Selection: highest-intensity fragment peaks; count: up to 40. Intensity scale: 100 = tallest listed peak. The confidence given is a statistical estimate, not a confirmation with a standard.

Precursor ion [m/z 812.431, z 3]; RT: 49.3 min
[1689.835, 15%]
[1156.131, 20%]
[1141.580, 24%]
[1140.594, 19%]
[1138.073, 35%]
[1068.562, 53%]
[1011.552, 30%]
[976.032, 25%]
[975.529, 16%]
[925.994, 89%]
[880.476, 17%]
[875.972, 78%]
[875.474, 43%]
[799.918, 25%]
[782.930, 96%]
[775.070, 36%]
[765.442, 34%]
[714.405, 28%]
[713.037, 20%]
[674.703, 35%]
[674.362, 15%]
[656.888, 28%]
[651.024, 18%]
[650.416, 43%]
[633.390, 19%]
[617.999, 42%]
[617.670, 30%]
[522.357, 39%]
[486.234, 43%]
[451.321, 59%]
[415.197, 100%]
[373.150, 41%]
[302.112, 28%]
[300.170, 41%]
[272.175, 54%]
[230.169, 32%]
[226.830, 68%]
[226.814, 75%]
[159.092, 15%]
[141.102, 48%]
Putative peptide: LWDAVTGQHDK(tmtpro)DDQAK(tmtpro) (firm)
PTMs: a TMTpro tag on K11 and a TMTpro tag on K16
Molecular formula: C94[13C]14H169N25[15N]4O34
Monoisotopic mass: 2434.2738 Da
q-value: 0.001
Measured neutral mass: 2434.271 Da
Residues whose order the peaks leave open: L1-W2, G7-Q8
Ions assigned:
- 451.321: y1
- 522.357: y2
- 650.416: y3
- 765.442: y4
- 880.476: y5
- 656.888: y6^2
- 714.405: y7^2
- 782.930: y8^2
- 875.474: y10^2
- 925.994: y11^2
- 975.529: y12^2
- 1068.562: y14^2
- 300.170: b2
- 415.197: b3
- 486.234: b4
- 633.390: y3-NH3
- 272.175: a2
- 302.112: int WD
- 373.150: int WDA
- 159.092: imm(W)
- 875.972: y10^2+i
- 976.032: y12^2+i

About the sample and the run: Proteins were proteolysed with trypsin. What were the spectra measured on? Orbitrap Fusion Lumos.